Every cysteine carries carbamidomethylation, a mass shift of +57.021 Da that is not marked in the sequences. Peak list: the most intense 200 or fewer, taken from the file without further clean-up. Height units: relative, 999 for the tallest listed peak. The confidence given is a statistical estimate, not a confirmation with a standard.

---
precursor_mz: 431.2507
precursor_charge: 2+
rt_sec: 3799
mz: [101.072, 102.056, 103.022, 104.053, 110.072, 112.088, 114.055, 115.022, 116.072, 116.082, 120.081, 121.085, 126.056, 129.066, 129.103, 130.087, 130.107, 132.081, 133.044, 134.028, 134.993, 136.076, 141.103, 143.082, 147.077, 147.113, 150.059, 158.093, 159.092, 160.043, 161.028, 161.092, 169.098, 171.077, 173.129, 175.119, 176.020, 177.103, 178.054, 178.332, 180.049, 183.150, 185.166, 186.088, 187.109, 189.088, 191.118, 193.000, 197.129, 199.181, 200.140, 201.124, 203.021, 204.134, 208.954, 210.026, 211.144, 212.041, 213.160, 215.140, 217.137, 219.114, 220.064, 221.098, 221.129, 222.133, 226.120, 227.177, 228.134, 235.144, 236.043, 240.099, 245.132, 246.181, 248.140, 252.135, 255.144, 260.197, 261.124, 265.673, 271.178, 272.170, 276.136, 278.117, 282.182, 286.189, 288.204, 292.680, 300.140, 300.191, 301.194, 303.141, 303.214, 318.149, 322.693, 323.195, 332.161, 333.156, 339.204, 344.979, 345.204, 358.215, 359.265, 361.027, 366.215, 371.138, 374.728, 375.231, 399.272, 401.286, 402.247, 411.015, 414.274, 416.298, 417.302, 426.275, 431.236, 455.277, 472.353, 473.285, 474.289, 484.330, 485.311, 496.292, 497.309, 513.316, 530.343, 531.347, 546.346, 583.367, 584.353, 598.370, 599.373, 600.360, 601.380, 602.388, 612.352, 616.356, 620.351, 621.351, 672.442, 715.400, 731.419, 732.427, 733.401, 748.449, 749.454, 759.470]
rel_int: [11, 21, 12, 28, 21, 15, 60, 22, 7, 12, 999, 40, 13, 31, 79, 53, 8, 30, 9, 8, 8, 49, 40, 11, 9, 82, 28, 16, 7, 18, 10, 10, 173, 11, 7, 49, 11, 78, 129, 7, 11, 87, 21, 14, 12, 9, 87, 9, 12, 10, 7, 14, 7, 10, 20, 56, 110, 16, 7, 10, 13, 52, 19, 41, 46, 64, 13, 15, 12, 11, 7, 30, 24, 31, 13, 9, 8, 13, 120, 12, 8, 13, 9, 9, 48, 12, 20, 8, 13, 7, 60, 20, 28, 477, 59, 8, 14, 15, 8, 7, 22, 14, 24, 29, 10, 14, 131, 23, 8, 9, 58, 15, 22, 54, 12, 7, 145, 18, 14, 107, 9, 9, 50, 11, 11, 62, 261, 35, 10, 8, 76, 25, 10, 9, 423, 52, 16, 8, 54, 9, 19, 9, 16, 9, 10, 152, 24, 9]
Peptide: [+42.0106]-AFANLRK
Probability correct: 99%
Next best: nothing close
Modifications: acetylation on the N-terminus
Chemical formula: C39H64N12O10
Theoretical neutral mass: 860.4868 Da
Precursor mass error: +0.0 ppm
Explained intensity: 50%
Bond coverage: 6 of 6
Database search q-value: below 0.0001
Protein: D-3-phosphoglycerate dehydrogenase (PHGDH, O43175)
Protein's organism: Homo sapiens
Observed mass: 860.487 Da
Residues the ladder does not order: none
Annotation: imm(R-NH3) (112.09); b1 (114.06); imm(F) (120.08); imm(F) isotope (121.09); y1-H2O (129.10); y1-NH3 (130.09); y1-H2O isotope (130.11); y1 (147.11); internal AN-CO (158.09); internal AN (186.09); internal FA-CO (191.12); internal NL-CO (200.14); internal FA (219.11); internal NL (228.13); b2 (261.12); y4++ (265.67); y2-NH3 (286.19); y5-NH3++ (292.68); y5++ (301.19); y2 (303.21); b3 (332.16); internal FAN (333.16); y6-NH3++ (366.22); y6++ (374.73); y6++ isotope (375.23); y3-NH3 (399.27); y3 (416.30); y3 isotope (417.30); internal ANLR (455.28); y4-NH3 (513.32); y4 (530.34); y4 isotope (531.35); y5-NH3 (584.35); y5 (601.38); y5 isotope (602.39); y6-NH3 (731.42); y6-NH3 isotope (732.43); y6 (748.45); y6 isotope (749.45)

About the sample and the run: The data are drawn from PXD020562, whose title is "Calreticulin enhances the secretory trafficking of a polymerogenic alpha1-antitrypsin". Sample: Homo sapiens. Recorded for this sample: strain: Huh7.5; material: hepatoma cells; treatment: transfected with eYFP-ATZ; extract: GFP-Trap pull-down of eYFP-ATZ. Protease: trypsin. MS2 fragmentation method: HCD.